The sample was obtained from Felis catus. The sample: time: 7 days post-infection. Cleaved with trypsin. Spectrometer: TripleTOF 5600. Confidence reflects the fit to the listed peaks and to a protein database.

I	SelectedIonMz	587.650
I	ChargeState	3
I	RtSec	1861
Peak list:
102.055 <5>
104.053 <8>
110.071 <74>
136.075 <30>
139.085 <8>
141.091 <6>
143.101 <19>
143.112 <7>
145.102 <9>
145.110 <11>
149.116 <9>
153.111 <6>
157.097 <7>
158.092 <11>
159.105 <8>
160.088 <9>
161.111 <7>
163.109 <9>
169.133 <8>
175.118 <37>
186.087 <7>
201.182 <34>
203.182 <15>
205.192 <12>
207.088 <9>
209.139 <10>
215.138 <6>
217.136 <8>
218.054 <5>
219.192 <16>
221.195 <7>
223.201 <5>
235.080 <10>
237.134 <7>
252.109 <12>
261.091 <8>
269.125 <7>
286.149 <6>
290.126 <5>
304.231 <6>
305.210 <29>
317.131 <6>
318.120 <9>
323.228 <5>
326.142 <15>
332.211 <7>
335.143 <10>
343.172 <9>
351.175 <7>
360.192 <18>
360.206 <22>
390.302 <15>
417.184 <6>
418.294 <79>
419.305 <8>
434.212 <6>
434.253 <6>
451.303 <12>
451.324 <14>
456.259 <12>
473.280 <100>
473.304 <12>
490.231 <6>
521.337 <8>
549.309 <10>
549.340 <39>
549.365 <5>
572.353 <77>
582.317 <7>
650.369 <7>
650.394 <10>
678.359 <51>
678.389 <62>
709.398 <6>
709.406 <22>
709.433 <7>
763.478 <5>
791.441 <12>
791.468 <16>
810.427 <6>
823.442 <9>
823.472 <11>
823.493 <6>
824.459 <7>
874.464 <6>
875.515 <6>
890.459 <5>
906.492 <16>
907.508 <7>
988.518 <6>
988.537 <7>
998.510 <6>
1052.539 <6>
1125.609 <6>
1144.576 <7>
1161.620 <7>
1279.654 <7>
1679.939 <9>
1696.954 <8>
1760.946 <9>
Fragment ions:
| m/z | ion |
|---|---|
| 102.06 | Imm-E |
| 104.05 | Imm-M |
| 110.07 | Imm-H |
| 158.09 | y1-NH3 |
| 175.12 | y1 |
| 186.09 | int GQ |
| 209.14 | int HV-CO |
| 237.13 | int HV |
| 252.11 | int NH |
| 261.09 | int ME |
| 286.15 | y2-NH3 |
| 305.21 | whole tag |
| 343.17 | y3-NH3 |
| 351.18 | int NHV |
| 360.19 | y3 |
| 390.30 | a1 |
| 418.29 | b1 |
| 456.26 | y4-NH3 |
| 473.28 | y4 |
| 521.34 | a2 |
| 549.34 | b2 |
| 572.35 | y5 |
| 650.39 | a3 |
| 678.39 | b3 |
| 709.41 | y6 |
| 791.47 | b4 |
| 823.44 | y7 |
| 906.49 | y8-CH4SO |
| 988.54 | b6-CH4SO |
| 1052.54 | b6 |
| 1279.65 | y11-CH4SO |
| 1760.95 | precursor |
Proposed peptides:
1) (+304.21)-LMEIM(+15.99)NHVLGQR (confidence 0.99)
Modifications: an iTRAQ 8-plex tag on the N-terminus and oxidation on M5
Elemental formula: C68[13C]7H129N22[15N]O21S2
Matched intensity: 53%
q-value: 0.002
From protein: Villin-1 (VIL1, A0ABI7YPH3)
Order taken from the database: G10-Q11